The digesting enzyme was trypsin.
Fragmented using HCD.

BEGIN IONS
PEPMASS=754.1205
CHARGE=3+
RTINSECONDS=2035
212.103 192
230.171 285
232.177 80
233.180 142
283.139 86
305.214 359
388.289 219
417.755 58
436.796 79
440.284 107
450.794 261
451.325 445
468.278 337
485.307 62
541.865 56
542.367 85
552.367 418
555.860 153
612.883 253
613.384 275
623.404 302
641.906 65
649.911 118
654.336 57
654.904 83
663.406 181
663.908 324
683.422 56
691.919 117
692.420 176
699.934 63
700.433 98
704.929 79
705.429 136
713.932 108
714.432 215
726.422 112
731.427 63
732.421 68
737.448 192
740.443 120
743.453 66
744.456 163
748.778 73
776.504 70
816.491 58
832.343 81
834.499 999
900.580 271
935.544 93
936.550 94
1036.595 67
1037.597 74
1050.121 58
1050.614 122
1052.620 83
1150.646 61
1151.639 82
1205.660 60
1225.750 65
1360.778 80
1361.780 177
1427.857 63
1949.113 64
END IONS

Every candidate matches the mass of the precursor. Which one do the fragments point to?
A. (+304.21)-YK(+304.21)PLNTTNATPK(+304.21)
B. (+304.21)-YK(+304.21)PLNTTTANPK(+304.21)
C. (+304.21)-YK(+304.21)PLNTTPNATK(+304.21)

Answer: C ((+304.21)-YK(+304.21)PLNTTPNATK(+304.21)). b and y ions matched: 14 for A, 14 for B and 17 for C.

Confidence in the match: 0.99
Fragment assignments:
int PN	212.103
int PNA	283.139
whole tag	305.214
y(5)^2	417.755
a(1)	440.284
b(2)^2	450.794
y(1)	451.325
b(1)	468.278
y(2)	552.367
b(4)^2	555.860
b(5)^2	612.883
b(5)^2+i	613.384
y(3)	623.404
b(6)^2	663.406
b(7)-H2O^2	704.929
b(7)-H2O^2+i	705.429
b(7)^2	713.932
y(4)	737.448
y(5)-H2O	816.491
y(5)	834.499
b(2)	900.580
y(6)	935.544
y(6)+i	936.550
y(7)	1036.595
y(7)+i	1037.597
y(8)	1150.646
y(8)+i	1151.639
y(10)	1360.778